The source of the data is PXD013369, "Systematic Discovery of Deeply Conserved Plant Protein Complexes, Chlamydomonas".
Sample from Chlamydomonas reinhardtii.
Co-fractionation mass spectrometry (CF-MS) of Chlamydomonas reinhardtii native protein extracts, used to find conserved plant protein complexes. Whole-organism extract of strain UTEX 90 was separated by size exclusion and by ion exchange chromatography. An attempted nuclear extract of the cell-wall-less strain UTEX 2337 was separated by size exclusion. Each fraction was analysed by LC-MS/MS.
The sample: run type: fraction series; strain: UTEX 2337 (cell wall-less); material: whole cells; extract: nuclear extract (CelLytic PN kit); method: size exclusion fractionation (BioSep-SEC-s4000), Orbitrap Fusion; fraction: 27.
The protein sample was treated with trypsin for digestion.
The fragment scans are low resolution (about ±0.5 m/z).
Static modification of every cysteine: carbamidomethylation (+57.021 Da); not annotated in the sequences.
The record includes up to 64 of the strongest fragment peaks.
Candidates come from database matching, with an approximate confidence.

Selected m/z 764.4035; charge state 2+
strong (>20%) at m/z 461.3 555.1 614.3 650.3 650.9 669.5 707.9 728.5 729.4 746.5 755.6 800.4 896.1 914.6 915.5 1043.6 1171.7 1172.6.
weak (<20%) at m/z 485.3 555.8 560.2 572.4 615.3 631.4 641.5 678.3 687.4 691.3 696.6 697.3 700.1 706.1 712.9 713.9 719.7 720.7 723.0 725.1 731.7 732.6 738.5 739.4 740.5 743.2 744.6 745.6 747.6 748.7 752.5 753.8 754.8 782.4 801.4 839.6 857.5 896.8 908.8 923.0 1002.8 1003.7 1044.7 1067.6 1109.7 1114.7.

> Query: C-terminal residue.
K = lysine.

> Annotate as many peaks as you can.
461.3 [y5]; 631.4 [y7]; 728.5 [y8]; 857.5 [y9]; 914.6 [y10]; 1043.6 [y11]; 1114.7 [y12]; 1171.7 [y13]; 650.3 [y14++]; 485.3 [b5]; 614.3 [b6]; 800.4 [b8]; 1067.6 [b11]; 782.4 [b8-H2O]; 755.6 [precursor-H2O++]; 615.3 [b6 isotope]; 729.4 [y8 isotope]; 801.4 [b8 isotope]; 915.5 [y10 isotope]; 1044.7 [y11 isotope]; 1172.6 [y13 isotope]

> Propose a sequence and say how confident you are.
LDKGAEGEPAVSGGLK (99%)

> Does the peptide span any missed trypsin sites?
1 missed, following K3.

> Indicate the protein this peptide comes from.
Uncharacterized protein (CHLRE_09g396438v5, A0A2K3DEL6), residues 107 to 122.